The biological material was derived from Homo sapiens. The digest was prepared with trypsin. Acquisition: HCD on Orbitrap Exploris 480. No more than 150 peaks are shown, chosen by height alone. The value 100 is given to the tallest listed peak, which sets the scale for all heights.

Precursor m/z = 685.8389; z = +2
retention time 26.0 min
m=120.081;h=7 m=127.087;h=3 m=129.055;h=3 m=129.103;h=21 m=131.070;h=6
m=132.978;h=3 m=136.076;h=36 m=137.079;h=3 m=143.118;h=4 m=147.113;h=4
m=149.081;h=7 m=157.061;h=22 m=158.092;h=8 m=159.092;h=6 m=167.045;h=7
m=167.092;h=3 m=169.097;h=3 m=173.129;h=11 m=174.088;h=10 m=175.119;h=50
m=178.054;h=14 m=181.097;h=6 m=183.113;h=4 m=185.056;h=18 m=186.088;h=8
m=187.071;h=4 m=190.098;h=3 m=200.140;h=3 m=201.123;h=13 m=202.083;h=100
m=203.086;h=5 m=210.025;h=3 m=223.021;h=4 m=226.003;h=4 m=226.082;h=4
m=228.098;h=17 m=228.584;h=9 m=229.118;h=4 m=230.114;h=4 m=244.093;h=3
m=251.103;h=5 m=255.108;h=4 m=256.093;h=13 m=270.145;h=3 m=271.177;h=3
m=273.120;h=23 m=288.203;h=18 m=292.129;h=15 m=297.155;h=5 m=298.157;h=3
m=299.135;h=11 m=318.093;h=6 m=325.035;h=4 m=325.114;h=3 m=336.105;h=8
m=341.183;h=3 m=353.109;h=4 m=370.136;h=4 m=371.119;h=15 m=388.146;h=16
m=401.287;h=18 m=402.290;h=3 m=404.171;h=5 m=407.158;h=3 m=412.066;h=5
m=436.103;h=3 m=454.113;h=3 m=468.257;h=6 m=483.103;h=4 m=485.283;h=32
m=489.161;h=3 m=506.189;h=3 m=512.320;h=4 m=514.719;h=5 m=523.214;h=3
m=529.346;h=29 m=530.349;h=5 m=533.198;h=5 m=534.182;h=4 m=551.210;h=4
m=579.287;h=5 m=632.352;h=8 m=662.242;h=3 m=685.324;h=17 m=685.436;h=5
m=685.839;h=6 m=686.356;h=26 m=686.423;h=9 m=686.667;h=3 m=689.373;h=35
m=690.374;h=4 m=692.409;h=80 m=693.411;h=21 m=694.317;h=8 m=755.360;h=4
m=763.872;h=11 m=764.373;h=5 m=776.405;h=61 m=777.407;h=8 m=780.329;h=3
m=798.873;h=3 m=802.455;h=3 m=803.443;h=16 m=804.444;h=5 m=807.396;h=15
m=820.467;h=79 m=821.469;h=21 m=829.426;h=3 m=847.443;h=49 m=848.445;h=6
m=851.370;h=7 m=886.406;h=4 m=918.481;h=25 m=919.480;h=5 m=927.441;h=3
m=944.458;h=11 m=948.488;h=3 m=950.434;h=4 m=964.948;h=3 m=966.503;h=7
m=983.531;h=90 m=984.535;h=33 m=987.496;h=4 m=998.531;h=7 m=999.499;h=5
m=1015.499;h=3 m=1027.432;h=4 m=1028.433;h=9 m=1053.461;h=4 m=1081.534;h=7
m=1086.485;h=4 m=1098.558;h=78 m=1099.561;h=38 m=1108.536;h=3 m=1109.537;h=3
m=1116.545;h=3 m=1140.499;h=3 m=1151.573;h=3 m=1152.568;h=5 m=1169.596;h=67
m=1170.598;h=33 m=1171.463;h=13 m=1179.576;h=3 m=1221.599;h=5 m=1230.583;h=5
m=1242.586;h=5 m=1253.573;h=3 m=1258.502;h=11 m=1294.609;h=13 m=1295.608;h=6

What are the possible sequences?
SNADYQYQLLR
Match probability: 0.99

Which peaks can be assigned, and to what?
202.08  b2
983.53  y7
692.41  y5
820.47  y6
1098.56  y8
1169.60  y9
175.12  y1
1099.56  y8 M+1
136.08  imm Y
1170.60  y9 M+1
984.54  y7 M+1
529.35  y4
273.12  b3
693.41  y5 M+1
821.47  y6 M+1
401.29  y3
185.06  b2-NH3
288.20  y2
803.44  y6-NH3
388.15  b4
292.13  int YQ
371.12  b4-NH3
256.09  b3-NH3
174.09  a2
158.09  y1-NH3
186.09  int NA
966.50  y7-NH3
1081.53  y8-NH3
685.84  prec++
203.09  b2 M+1
530.35  y4 M+1
533.20  b5-H2O
804.44  y6-NH3 M+1
1152.57  y9-NH3
512.32  y4-NH3
370.14  b4-H2O
534.18  b5-NH3
187.07  int AD
551.21  b5
255.11  b3-H2O
407.16  int DYQ
402.29  y3 M+1
271.18  y2-NH3
523.21  a5
662.24  b6-NH3
137.08  imm Y M+1

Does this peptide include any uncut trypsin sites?
No site was missed.

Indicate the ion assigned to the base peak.
m/z 202.083 is labelled b2, which refers to the first 2 residues (SN), charge 1+.

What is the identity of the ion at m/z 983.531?
At m/z 983.531: y7, corresponding to the last 7 residues (YQYQLLR), charge 1+.